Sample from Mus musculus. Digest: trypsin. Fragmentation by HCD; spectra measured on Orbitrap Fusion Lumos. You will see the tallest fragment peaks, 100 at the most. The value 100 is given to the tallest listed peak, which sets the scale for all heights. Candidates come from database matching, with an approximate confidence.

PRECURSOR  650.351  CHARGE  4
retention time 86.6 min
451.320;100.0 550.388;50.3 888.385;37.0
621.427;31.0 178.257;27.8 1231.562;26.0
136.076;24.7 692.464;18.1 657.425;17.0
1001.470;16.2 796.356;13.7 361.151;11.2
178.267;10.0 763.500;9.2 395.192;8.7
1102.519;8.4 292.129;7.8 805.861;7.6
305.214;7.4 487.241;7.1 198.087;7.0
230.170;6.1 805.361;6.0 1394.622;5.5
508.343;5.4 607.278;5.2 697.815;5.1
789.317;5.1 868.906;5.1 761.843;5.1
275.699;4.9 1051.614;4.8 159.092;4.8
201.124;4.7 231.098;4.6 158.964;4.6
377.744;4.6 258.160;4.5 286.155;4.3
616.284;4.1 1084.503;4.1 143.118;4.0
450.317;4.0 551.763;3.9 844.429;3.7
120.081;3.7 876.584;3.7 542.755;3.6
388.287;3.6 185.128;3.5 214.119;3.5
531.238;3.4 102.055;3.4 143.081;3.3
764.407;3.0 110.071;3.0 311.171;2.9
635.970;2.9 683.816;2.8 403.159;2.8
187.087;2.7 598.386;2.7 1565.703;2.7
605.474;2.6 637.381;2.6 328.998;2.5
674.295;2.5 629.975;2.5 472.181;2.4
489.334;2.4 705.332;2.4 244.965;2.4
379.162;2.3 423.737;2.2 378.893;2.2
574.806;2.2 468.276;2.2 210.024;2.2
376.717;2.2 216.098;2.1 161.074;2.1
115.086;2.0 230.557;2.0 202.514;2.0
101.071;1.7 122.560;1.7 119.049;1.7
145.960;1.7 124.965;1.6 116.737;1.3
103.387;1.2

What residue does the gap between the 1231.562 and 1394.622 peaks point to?
With a residue mass of 163.063, tyrosine (Y) matches the gap of 163.060.

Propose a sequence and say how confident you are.
1) VWSRDEDITEYQSILAAAVK(+304.21): confident, 99%

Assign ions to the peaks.
101.07 imm. Q
102.06 imm. E
115.09 int. AA-CO
136.08 imm. Y
143.08 int. AA
159.09 imm. W
185.13 int. LA
198.09 int. QS-H2O
201.12 int. SI
214.12 int. AAA
216.10 int. QS
231.10 int. TE
258.16 a2
275.70 y2 2+
286.16 b2
292.13 int. YQ
305.21 tag ion
361.15 int. YQS-H2O
379.16 int. YQS
451.32 y1
542.76 b9-H2O 2+
550.39 y2
551.76 b9 2+
607.28 b10-H2O 2+
616.28 b10 2+
621.43 y3
692.46 y4
697.82 b11 2+
761.84 b12 2+
763.50 y5
796.36 b13-H2O 2+
805.36 b13 2+
805.86 b13 2+ 13C
876.58 y6
888.39 b7
1001.47 b8
1084.50 b9-H2O
1102.52 b9
1231.56 b10
1394.62 b11

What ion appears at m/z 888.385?
mz=888.385; ion=b7; description=the first 7 residues (VWSRDED), charge 1+

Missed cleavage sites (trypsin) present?
Number missed: 1, directly after R4.